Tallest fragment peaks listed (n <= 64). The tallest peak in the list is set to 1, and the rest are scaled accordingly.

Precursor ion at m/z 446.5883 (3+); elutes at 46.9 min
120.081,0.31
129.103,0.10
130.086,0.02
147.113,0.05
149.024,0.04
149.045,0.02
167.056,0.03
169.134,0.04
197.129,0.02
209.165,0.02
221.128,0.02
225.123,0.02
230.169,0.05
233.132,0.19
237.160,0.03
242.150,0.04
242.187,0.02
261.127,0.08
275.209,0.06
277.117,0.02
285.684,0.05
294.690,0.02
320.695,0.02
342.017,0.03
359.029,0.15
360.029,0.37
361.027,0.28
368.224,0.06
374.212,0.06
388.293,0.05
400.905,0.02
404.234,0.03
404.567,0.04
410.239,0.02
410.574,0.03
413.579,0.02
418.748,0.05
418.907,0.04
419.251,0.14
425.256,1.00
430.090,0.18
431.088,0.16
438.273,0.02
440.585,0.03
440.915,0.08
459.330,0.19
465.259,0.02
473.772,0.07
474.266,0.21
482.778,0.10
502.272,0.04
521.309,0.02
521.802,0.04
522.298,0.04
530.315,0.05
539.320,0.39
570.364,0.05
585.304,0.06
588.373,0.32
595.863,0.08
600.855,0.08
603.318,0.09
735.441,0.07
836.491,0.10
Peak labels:
147.113  y1 +K
275.209  y2 +K
388.293  y3 +I
459.330  y4 +A
230.169  y4^2+
588.373  y5 +E
294.690  y5^2+
735.441  y6 +F
368.224  y6^2+
836.491  y7 +T
418.748  y7^2+
482.778  y8^2+ +Q
539.320  y9^2+ +L
595.863  y10^2+ +L
261.127  b2 +M[Oxidation]L
374.212  b3 +L
502.272  b4 +Q
603.318  b5 +T
129.103  y1-H2O
130.086  y1-NH3
570.364  y5-H2O
285.684  y5-H2O^2+
410.239  y7-NH3^2+
473.772  y8-H2O^2+
474.266  y8-NH3^2+
530.315  y9-H2O^2+
197.129  b2-CH4SO
438.273  b4-CH4SO
585.304  b5-H2O
233.132  a2
425.256  parent-CH4SO^3+
440.585  parent-H2O^3+
440.915  parent-NH3^3+
242.150  int(LQ)
242.187  int(IK)
277.117  int(FE)
120.081  imm F
Ranked matches:
1. M[Oxidation]LLQTFEAIKK: confident, 99%
PTMs: oxidation on M1
Chemical formula: C61H104N14O17S
Monoisotopic mass: 1336.7425 Da
Mass error: +0.5 ppm
Share of listed intensity explained: 69%
Protein: Coiled-coil domain-containing protein 172 (CCDC172, P0C7W6)
Protein positions: 89-99

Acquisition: Sample from Homo sapiens. Ions fragmented via HCD.